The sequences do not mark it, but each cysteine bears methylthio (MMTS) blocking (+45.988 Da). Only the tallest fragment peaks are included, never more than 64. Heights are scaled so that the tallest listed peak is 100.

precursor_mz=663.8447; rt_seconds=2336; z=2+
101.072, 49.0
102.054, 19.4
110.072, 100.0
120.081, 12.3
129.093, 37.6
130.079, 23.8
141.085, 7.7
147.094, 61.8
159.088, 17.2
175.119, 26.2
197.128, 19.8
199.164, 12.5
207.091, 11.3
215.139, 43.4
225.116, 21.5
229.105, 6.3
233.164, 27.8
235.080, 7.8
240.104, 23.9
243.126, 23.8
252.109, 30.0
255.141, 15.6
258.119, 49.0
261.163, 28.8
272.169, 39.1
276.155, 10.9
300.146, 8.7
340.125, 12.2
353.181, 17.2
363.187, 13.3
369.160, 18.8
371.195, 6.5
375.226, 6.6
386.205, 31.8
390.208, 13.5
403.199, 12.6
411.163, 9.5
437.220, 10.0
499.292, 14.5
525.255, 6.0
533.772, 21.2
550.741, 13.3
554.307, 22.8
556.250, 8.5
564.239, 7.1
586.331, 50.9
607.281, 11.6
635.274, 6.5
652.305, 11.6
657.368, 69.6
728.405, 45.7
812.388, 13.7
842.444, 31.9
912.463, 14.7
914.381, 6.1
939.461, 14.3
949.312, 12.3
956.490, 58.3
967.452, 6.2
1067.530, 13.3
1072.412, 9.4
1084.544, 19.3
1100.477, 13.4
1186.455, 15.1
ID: ELQNNAASINPR (0.99)
Formula: C54H91N19O20
Error: +4.6 ppm
Explained intensity: 43%
Backbone bonds with an ion: 9 of 11
From protein: Secretory carrier-associated membrane protein (SCAMP2, A0A8V0ZV95)
Taxon: Gallus gallus
Matched peaks: 657.368 = y6, 956.490 = y9, 586.331 = y5, 101.072 = imm(Q), 728.405 = y7, 215.139 = a2, 272.169 = y2, 842.444 = y8, 386.205 = ASIN internal, 175.119 = y1, 533.772 = y10-H2O(2+), 102.054 = a1, 1084.544 = y10, 353.181 = b3-H2O, 255.141 = y2-NH3, 499.292 = y4, 939.461 = y9-NH3, 1067.530 = y10-NH3, 652.305 = b6-H2O, 371.195 = b3

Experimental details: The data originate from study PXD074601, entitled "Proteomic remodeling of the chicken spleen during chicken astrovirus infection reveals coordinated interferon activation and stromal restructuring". This one is from Gallus gallus. Sample conditions: strain: specific-pathogen-free White Leghorn; material: spleen; time: 4 days post-infection. The sample was digested using trypsin. Instrument = Q Exactive.